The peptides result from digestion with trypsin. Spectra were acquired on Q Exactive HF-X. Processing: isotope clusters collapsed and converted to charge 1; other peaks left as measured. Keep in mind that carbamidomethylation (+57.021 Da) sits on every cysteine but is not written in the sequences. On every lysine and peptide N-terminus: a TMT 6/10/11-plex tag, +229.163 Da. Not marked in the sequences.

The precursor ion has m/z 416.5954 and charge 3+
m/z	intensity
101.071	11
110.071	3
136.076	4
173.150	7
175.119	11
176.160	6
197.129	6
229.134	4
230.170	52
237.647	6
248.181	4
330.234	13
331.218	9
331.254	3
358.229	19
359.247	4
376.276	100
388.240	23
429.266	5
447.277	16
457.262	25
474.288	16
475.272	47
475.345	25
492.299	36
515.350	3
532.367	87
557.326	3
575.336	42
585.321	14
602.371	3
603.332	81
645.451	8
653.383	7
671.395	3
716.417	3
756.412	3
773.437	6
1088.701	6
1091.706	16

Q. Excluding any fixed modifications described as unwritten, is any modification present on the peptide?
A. The answer is no.

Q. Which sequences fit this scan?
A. TGSQIGVK
Assignment confidence: 0.99

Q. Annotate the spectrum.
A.
m/z 101.071: immonium Q
m/z 230.170: intact tag
m/z 331.218: b1
m/z 359.247: y1-17
m/z 376.276: y1
m/z 388.240: b2
m/z 447.277: a3
m/z 457.262: b3-18
m/z 475.272: b3
m/z 475.345: y2
m/z 532.367: y3
m/z 575.336: a4
m/z 585.321: b4-18
m/z 603.332: b4
m/z 645.451: y4
m/z 716.417: b5
m/z 756.412: b6-17
m/z 773.437: b6

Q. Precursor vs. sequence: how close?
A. The calculated m/z comes out at 416.5956, for an error of -0.6 ppm.